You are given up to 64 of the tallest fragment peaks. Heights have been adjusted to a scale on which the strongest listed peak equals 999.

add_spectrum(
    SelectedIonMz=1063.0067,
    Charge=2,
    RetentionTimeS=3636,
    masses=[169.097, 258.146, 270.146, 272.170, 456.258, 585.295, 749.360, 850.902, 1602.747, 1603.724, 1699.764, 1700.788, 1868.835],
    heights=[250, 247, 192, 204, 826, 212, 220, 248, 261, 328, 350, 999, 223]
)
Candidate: GVTPAPPDDADEVIYEPSPR [fairly confident]
Elemental formula: C93H141N23O34 | Mass error: -1.1 ppm | Explained intensity: 56% | Bonds covered: 6 of 19 | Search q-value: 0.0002 | Precursor neutral mass: 2123.999 Da | Order taken from the database: G1-T3, P4-A5, P7-Y15, P17-S18, P19-R20
Peak identities:
169.097 → PA internal
258.146 → b3
270.146 → TPA internal
272.170 → y2
456.258 → y4
585.295 → y5
1602.747 → y14
1699.764 → y15

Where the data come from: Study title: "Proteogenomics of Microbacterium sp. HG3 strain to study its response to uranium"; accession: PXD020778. The specimen is from Microbacterium sp. Sample conditions: strain: HG3. Enzyme: trypsin. MS/MS acquired on Q Exactive HF.